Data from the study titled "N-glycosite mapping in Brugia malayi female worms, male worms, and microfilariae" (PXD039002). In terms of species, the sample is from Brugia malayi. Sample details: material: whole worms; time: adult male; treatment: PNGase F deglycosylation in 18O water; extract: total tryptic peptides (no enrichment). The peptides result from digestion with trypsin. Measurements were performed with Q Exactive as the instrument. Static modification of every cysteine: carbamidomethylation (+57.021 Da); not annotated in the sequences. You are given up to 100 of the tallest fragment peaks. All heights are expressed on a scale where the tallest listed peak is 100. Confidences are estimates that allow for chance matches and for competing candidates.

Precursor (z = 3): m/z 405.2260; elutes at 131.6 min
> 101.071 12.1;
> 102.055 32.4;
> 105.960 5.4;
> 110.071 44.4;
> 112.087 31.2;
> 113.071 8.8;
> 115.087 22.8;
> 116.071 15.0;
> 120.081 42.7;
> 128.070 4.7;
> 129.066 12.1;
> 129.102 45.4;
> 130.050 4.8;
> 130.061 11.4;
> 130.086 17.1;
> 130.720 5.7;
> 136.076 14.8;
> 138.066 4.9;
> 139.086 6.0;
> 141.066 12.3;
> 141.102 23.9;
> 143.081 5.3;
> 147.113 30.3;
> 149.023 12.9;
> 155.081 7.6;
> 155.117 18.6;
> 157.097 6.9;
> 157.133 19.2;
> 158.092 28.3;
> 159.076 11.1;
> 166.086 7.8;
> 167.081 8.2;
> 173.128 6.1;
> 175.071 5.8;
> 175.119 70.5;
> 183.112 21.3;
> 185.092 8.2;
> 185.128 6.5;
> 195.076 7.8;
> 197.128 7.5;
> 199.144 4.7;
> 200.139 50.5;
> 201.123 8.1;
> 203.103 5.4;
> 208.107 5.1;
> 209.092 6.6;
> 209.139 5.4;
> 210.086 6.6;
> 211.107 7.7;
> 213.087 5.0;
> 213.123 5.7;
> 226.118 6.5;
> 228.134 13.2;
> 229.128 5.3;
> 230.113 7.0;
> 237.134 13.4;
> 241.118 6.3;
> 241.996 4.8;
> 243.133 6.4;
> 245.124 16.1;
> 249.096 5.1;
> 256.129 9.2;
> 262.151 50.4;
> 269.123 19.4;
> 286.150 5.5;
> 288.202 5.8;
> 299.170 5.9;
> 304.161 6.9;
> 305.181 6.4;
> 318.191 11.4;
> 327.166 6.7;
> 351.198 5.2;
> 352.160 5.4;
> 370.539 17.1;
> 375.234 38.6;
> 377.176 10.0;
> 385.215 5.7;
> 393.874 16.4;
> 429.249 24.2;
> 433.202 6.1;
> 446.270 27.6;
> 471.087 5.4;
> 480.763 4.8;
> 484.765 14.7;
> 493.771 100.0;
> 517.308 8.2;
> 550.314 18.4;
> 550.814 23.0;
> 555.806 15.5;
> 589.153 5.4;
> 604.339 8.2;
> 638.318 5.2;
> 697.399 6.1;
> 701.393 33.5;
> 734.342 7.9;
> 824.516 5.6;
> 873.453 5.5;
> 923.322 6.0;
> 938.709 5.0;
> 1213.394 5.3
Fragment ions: y1 +R 175.119 | y2 +S 262.151 | y3 +I 375.234 | y4 +A 446.270 | y5 +A 517.308 | y6 +S 604.339 | y7 +P 701.393 | y7++ 351.198 | y8++ +R 429.249 | y9++ +E 493.771 | y10++ +L 550.314 | b2 +NL 228.134 | y1-NH3 158.092 | y2-NH3 245.124 | y9-H2O++ 484.765 | b2-NH3 211.107 | a2 200.139 | int. SAA 230.113 | int. PSA 256.129 | int. PSAA 327.166 | E immonium 102.055 | R-NH3 immonium 112.087 | y10++ 13C 550.814
Best match: NLERPSAAISR
Confidence in the match: very high
Mods: none; Molecular formula: C50H88N18O17; Calculated monoisotopic mass: 1212.6575 Da; Error: -1.1 ppm; Explained intensity: 44%; Bond coverage: 10 of 10; Neutral mass: 1212.656 Da; Residues whose order the peaks leave open: none